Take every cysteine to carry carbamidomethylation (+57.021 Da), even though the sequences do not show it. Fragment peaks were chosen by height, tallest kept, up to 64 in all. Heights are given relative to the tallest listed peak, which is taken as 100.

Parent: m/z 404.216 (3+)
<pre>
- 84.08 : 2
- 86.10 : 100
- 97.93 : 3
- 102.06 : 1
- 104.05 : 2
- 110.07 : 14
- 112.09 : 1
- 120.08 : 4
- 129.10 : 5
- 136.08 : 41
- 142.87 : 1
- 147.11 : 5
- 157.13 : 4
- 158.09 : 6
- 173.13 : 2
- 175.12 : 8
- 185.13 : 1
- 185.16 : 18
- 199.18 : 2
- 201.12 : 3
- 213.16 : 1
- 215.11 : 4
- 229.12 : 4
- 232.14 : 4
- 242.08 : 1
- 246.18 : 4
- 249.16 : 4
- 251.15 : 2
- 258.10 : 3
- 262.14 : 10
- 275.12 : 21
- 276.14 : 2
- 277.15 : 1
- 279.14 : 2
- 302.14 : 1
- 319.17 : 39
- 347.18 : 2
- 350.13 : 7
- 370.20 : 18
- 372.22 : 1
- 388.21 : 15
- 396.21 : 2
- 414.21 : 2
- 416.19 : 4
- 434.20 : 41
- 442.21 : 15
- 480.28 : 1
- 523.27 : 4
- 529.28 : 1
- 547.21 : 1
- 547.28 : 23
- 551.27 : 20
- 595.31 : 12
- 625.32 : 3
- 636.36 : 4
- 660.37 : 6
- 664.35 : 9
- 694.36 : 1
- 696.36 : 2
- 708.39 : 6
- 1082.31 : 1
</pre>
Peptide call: HHIYLLDSGR - 0.99
PTMs: none
Elemental formula: C54H83N17O15
Intensity explained: 77%
Bonds covered: 8 of 9
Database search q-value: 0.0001
Neutral mass: 1209.626 Da
Residues whose order the peaks leave open: none
Ions assigned:
mz,ion
175.12,y1
232.14,y2
319.17,y3
434.20,y4
547.28,y5
660.37,y6
275.12,b2
388.21,b3
551.27,b4
276.14,b4(2+)
664.35,b5
158.09,y1-NH3
215.11,y2-NH3
302.14,y3-NH3
416.19,y4-H2O
529.28,y5-H2O
370.20,b3-H2O
523.27,a4
636.36,a5
201.12,int. LD-CO
229.12,int. LD
249.16,int. IY-CO
251.15,int. HI
277.15,int. IY
414.21,int. HIY
86.10,imm L/I
110.07,imm H
112.09,imm R-NH3
136.08,imm Y

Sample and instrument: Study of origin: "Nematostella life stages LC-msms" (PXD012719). Species: Nematostella vectensis. Protease for the digest: trypsin. Instrument = Q Exactive; fragmentation = HCD.